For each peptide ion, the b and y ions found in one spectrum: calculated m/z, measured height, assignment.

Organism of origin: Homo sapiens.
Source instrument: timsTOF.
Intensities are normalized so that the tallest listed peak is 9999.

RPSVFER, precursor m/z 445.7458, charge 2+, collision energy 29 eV
{341.193, 3813} b3
{440.262, 4245} b4
{451.230, 3669} y3
{550.298, 1007} y4
{587.330, 3310} b5
{637.330, 3562} y5
{716.373, 2912} b6
{734.383, 9999} y6

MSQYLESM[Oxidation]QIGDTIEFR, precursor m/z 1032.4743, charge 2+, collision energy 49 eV
{451.230, 9999} y3
{510.202, 1852} b4
{564.314, 6664} y4
{623.286, 7997} b5
{665.362, 5703} y5
{752.328, 3481} b6
{837.410, 963} y7
{839.360, 3703} b7
{950.494, 2221} y8
{1227.538, 3259} b10
{1312.620, 2593} y11
{1441.663, 1777} y12

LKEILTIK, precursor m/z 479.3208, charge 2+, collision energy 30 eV
{260.197, 2800} y2
{361.245, 3650} y3
{371.229, 1999} b3
{474.329, 2900} y4
{484.313, 3300} b4
{587.413, 3300} y5
{698.445, 2600} b6
{716.455, 9999} y6
{844.550, 3850} y7

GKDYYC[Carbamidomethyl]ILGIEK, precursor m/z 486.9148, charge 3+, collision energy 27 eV
{389.239, 9999} y3
{446.261, 6738} y4
{464.214, 6000} b4
{559.345, 7157} y5
{672.429, 2210} y6
{787.308, 9682} b6

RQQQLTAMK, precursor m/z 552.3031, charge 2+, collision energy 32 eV
{278.153, 2968} y2
{285.167, 2766} b2
{349.190, 2939} y3
{413.226, 8041} b3
{450.238, 5244} y4
{541.284, 9999} b4
{563.322, 1326} y5
{654.368, 3142} b5
{691.381, 1326} y6
{755.416, 5331} b6
{826.453, 8647} b7
{947.498, 1931} y8
{957.493, 2998} b8

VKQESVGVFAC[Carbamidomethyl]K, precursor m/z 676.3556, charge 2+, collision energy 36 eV
{228.171, 9999} b2
{307.143, 3518} y2
{356.229, 4321} b3
{378.181, 847} y3
{485.272, 1991} b4
{525.249, 3855} y4
{681.339, 1567} y6
{728.394, 1102} b7
{780.407, 466} y7
{867.439, 2373} y8
{974.531, 2119} b9
{996.482, 2881} y9
{1124.541, 1356} y10
{1252.635, 1398} y11